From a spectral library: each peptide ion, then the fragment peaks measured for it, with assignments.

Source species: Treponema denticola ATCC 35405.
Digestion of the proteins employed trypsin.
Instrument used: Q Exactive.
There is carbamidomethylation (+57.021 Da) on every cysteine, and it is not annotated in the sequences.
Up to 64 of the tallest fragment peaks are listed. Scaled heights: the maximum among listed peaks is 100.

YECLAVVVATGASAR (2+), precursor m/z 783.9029
120.081 : 11.30
129.102 : 19.25
130.086 : 6.71
133.043 : 40.21 (Imm-C(cam))
136.076 : 59.08 (Imm-Y)
147.113 : 8.72
155.118 : 3.43
158.093 : 5.71 (y1-NH3)
159.090 : 3.47
171.113 : 5.27 (int. AV)
175.119 : 24.71 (y1)
178.090 : 4.35
183.113 : 4.38
185.128 : 4.09 (int. LA)
199.144 : 4.23 (int. VV)
201.124 : 3.60
202.086 : 4.20
207.112 : 3.71
213.087 : 4.12
231.113 : 9.42
235.107 : 6.81
246.128 : 30.54 (int. CL-CO)
246.156 : 4.23 (y2)
254.149 : 3.75
265.118 : 28.05 (a2)
270.182 : 6.88 (int. AVV)
272.069 : 5.01 (int. EC-H2O)
274.122 : 24.10 (int. CL)
284.197 : 4.13 (int. LAV)
290.081 : 11.80 (int. EC)
293.113 : 37.96 (b2)
310.141 : 4.98
312.156 : 4.29
316.162 : 6.12 (y3-NH3)
333.187 : 4.86 (y3)
345.159 : 40.06 (int. CLA)
353.219 : 4.40
362.135 : 27.27
385.154 : 12.59 (int. ECL-H2O)
394.176 : 6.25
403.164 : 7.37 (int. ECL)
425.149 : 5.08 (a3)
444.226 : 12.21 (int. CLAV)
447.219 : 3.58
453.144 : 42.41 (b3)
456.191 : 7.03
461.247 : 14.40 (y5)
474.201 : 8.02 (int. ECLA)
475.218 : 6.13
538.229 : 3.47
545.269 : 6.29 (y6-NH3)
562.295 : 20.63 (y6)
592.242 : 3.71
609.269 : 4.10 (a5)
616.305 : 4.35 (y7-NH3)
633.332 : 41.33 (y7)
637.264 : 6.33 (b5)
732.400 : 66.21 (y8)
736.332 : 4.30 (b6)
831.469 : 100.00 (y9)
930.537 : 69.29 (y10)
1001.574 : 73.44 (y11)
1114.659 : 23.28 (y12)
1274.690 : 15.81 (y13)
Conf.: 99%

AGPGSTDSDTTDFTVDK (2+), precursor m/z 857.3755
120.081 : 27.95 (Imm-F)
127.087 : 37.96 (int. GP-CO)
129.102 : 32.74 (y1-H2O)
130.086 : 26.76 (y1-NH3)
138.055 : 15.32
147.113 : 44.80 (y1)
153.066 : 8.67
155.082 : 71.04 (int. GP)
171.077 : 7.20
172.108 : 11.96
212.103 : 29.83 (int. GPG)
214.119 : 7.75
217.082 : 12.29 (int. TD)
224.103 : 25.85 (int. PGS-H2O)
226.119 : 19.60 (b3)
231.113 : 7.04 (int. FT-H2O)
238.119 : 8.20
242.114 : 32.01 (int. PGS)
244.129 : 12.16 (y2-H2O)
245.113 : 7.28 (y2-NH3)
249.123 : 7.42 (int. FT)
255.144 : 16.46 (a4)
262.140 : 100.00 (y2)
278.113 : 12.38
281.125 : 16.32
283.140 : 16.14 (b4)
286.104 : 9.05 (int. STD-H2O)
299.134 : 9.83 (int. GPGS)
304.114 : 7.15 (int. STD)
307.140 : 16.85
324.167 : 15.59
325.150 : 17.31
335.134 : 9.08
346.139 : 9.50 (int. TDF-H2O)
352.161 : 15.73 (b5-H2O)
361.208 : 41.50 (y3)
364.151 : 12.74 (int. TDF)
440.178 : 10.11
447.188 : 7.45
458.190 : 32.13 (int. PGSTD)
462.256 : 55.47 (y4)
484.168 : 8.40
501.302 : 8.53
502.178 : 11.55
520.188 : 10.14
591.313 : 7.10 (y5-H2O)
609.325 : 52.00 (y5)
660.249 : 17.09
724.354 : 24.35 (y6)
784.348 : 8.16 (y15-H2O²⁺)
793.346 : 19.45 (y15²⁺)
825.398 : 18.36 (y7)
926.449 : 31.69 (y8)
959.359 : 7.43
977.369 : 20.23
1041.473 : 20.61 (y9)
1128.506 : 34.45 (y10)
1207.476 : 8.48
1243.542 : 28.93 (y11)
1244.530 : 8.51
1344.579 : 29.93 (y12)
1431.606 : 15.34 (y13)
1470.627 : 7.35 (y14-H2O)
1488.631 : 23.28 (y14)
Conf.: 99%

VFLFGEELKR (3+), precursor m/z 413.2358
120.081 : 100.00 (Imm-F)
129.102 : 11.13
130.065 : 2.82
130.086 : 2.21
132.081 : 1.44
136.076 : 3.59
141.066 : 1.11
141.102 : 10.07
147.113 : 3.38
158.093 : 1.44 (y1-NH3)
159.077 : 2.16 (int. GE-CO)
159.092 : 1.27
169.133 : 1.37
173.129 : 1.93
175.119 : 17.43 (y1)
177.102 : 1.76 (int. FG-CO)
183.113 : 1.16
183.148 : 1.36
187.071 : 3.60 (int. GE)
187.087 : 3.71
187.144 : 1.60
197.128 : 2.35
199.181 : 1.77
201.124 : 1.45
205.097 : 3.66 (int. FG)
215.139 : 1.45
219.149 : 19.69 (a2)
233.165 : 25.49 (int. FL-CO)
242.187 : 1.21 (int. LK)
247.144 : 4.90 (b2)
261.159 : 5.76 (int. FL)
264.169 : 1.67 (y4-H2O²⁺)
272.176 : 8.61
286.187 : 2.37 (y2-NH3)
300.170 : 5.94
303.214 : 3.37 (y2)
316.114 : 3.27 (int. GEE)
328.690 : 2.40 (y5-H2O²⁺)
334.140 : 1.11 (int. FGE)
366.206 : 6.79 (y6²⁺)
399.273 : 1.62 (y3-NH3)
416.298 : 6.25 (y3)
439.740 : 7.33 (y7²⁺)
463.183 : 1.01 (int. FGEE)
545.341 : 8.79 (y4)
674.385 : 4.84 (y5)
713.393 : 1.48 (y6-H2O)
714.378 : 2.56 (y6-NH3)
731.404 : 36.57 (y6)
861.452 : 2.13 (y7-NH3)
878.473 : 23.14 (y7)
991.550 : 1.24 (y8)
Conf.: 99%

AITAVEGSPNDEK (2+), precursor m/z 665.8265
120.081 : 5.96
129.102 : 27.32 (y1-H2O)
130.086 : 9.69 (y1-NH3)
136.076 : 53.52
143.118 : 7.89 (int. AV-CO)
145.097 : 23.83 (int. TA-CO)
147.113 : 21.80 (y1)
157.098 : 5.23
157.134 : 100.00 (a2)
171.113 : 7.42 (int. AV)
173.092 : 45.87 (int. TA)
175.119 : 10.39
181.097 : 17.64
185.128 : 55.37 (b2)
197.128 : 7.48 (int. IT-H2O)
201.123 : 7.07 (int. VE-CO)
207.113 : 5.00
212.103 : 15.12 (int. PN)
215.139 : 5.73 (int. IT)
227.103 : 4.81
227.138 : 6.95
229.118 : 10.91 (int. VE)
240.135 : 6.90
241.155 : 4.46
242.149 : 7.43
258.145 : 16.31 (y2-H2O)
263.139 : 4.36
268.165 : 53.52 (b3-H2O)
272.160 : 19.79 (int. TAV)
276.155 : 21.63 (y2)
286.176 : 32.37 (b3)
292.129 : 6.45
294.181 : 13.88
296.161 : 5.48
311.208 : 10.31
327.130 : 37.87 (int. PND)
339.202 : 40.48 (b4-H2O)
343.197 : 10.21
355.161 : 5.29
357.213 : 13.05 (b4)
373.173 : 7.32 (y3-H2O)
391.182 : 16.31 (y3)
403.199 : 4.94
404.252 : 5.40
414.161 : 5.84 (int. SPND)
428.177 : 6.93
439.145 : 4.97
456.171 : 20.57 (int. PNDE)
474.184 : 5.85
505.225 : 7.87 (y4)
567.239 : 4.89
582.217 : 7.75
584.266 : 11.46 (y5-H2O)
585.253 : 12.81 (y5-NH3)
600.224 : 4.82
602.278 : 91.70 (y5)
689.309 : 15.08 (y6)
728.320 : 8.60 (y7-H2O)
746.332 : 49.15 (y7)
857.363 : 17.96 (y8-H2O)
875.374 : 43.21 (y8)
974.441 : 25.05 (y9)
1045.485 : 11.46 (y10)
1146.525 : 9.21 (y11)
Conf.: 99%

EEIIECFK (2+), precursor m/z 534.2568
120.081 : 38.38 (Imm-F)
128.107 : 100.00
129.066 : 18.46
129.102 : 99.85 (y1-H2O)
130.086 : 28.17 (y1-NH3)
133.043 : 21.95 (Imm-C(cam))
136.076 : 25.22
143.118 : 8.58
147.113 : 36.25 (y1)
155.118 : 23.72
158.093 : 9.84
167.082 : 12.81
169.134 : 9.34
173.129 : 24.48
175.119 : 29.17
183.150 : 12.43
187.090 : 8.11
195.076 : 19.26
197.128 : 26.27
199.108 : 5.47
199.181 : 14.67
201.124 : 7.51
206.092 : 4.90
211.144 : 7.45
213.087 : 18.46
215.084 : 8.06
215.139 : 10.39
218.060 : 5.50
225.123 : 4.99
227.176 : 10.49
229.118 : 5.18
231.097 : 38.31 (a2)
241.082 : 27.61 (b2-H2O)
243.133 : 15.70
259.092 : 26.07 (b2)
261.156 : 6.37
266.150 : 6.49
272.071 : 9.67
275.208 : 5.94
276.171 : 7.55 (y2-H2O)
280.111 : 18.71
284.161 : 6.16
290.080 : 18.79
294.181 : 38.65 (y2)
308.104 : 8.40
312.157 : 7.67
321.155 : 15.36
326.171 : 6.57
328.168 : 8.14
338.182 : 5.25
354.167 : 5.12 (b3-H2O)
403.164 : 19.52 (int. IEC)
454.212 : 52.34 (y3)
538.209 : 7.86
555.234 : 33.81
565.244 : 25.59 (y4-H2O)
583.253 : 44.24 (y4)
668.318 : 44.31
696.337 : 41.97 (y5)
783.344 : 35.47
809.428 : 11.31 (y6)
894.379 : 12.29
911.396 : 9.46
1030.561 : 7.19
Conf.: 99%